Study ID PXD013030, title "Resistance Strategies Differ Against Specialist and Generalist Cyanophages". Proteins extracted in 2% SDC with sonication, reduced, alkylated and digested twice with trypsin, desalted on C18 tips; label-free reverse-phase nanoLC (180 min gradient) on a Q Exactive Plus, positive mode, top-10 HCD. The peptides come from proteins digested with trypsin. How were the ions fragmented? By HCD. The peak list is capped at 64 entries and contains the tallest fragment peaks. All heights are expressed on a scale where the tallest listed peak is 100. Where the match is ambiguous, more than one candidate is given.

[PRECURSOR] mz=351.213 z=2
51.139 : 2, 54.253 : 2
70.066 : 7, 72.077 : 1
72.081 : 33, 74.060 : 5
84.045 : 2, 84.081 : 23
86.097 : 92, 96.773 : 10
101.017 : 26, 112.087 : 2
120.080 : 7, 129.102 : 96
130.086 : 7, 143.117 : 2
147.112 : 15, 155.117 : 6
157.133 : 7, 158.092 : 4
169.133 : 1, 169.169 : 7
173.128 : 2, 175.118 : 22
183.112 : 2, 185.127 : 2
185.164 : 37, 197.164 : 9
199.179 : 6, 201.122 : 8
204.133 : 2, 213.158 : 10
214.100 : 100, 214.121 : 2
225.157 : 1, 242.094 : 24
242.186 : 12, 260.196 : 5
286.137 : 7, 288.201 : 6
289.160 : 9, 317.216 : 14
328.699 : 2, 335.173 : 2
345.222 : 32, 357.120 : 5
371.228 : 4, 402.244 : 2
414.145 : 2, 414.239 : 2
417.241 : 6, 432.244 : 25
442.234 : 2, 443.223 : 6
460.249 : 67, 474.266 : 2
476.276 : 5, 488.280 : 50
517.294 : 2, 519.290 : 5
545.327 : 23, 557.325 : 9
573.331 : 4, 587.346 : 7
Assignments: [(147.112, "y1"), (260.196, "y2"), (317.216, "y3"), (517.294, "y5"), (185.127, "b2"), (129.102, "y1-H2O"), (130.086, "y1-NH3"), (242.186, "y2-H2O"), (371.228, "y4-NH3"), (157.133, "a2"), (84.045, "imm. E-H2O"), (84.081, "imm. K-NH3"), (86.097, "imm. L/I")]
Leading candidate: AIEAGIK - 90%
Elemental formula: C31H56N8O10; Explained intensity: 31%; Cleavages seen: 4 of 6; Precursor neutral mass: 700.411 Da; Residues whose order the peaks leave open: A1-I2, E3-A4